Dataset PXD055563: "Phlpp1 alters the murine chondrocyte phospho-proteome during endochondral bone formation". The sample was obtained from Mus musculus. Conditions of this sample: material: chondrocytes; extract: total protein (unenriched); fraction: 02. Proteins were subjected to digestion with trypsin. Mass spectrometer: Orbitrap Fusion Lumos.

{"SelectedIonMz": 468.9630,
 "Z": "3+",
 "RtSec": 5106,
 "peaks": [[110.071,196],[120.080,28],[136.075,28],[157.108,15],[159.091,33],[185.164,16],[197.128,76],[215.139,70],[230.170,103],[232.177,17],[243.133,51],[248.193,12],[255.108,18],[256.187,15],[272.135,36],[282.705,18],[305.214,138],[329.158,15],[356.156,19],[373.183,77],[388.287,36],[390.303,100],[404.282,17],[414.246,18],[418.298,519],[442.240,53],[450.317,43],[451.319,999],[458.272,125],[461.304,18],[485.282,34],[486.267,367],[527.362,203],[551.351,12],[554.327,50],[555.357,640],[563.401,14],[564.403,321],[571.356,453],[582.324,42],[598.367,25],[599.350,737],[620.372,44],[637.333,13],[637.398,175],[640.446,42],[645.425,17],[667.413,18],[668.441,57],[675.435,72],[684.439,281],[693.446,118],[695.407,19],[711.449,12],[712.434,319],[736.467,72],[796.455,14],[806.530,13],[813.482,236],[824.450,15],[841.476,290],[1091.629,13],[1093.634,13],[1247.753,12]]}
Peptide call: SRLELLELK[TMTpro] - high / SRELLLELK[TMTpro] - very low
These differ by one swap of neighbours.
Monoisotopic mass: 1403.8673 Da | Precursor error: -0.1 ppm | Explained intensity: 61% | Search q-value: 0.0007 | Species: Mus musculus | Neutral mass: 1403.867 Da
Assigned peaks, assuming the first: {"y1": 451.319, "b5": 599.350, "a5": 571.356, "b4": 486.267, "y2": 564.403, "b6": 712.434, "b7": 841.476, "a6": 684.439, "a7": 813.482, "intact tag": 305.214, "a4": 458.272, "y3": 693.446, "y3-H2O": 675.435, "internal LE-CO": 215.139, "internal LE": 243.133, "b5-NH3": 582.324, "b6-NH3": 695.407, "y2 2+": 282.705, "b7-NH3": 824.450, "y4": 806.530}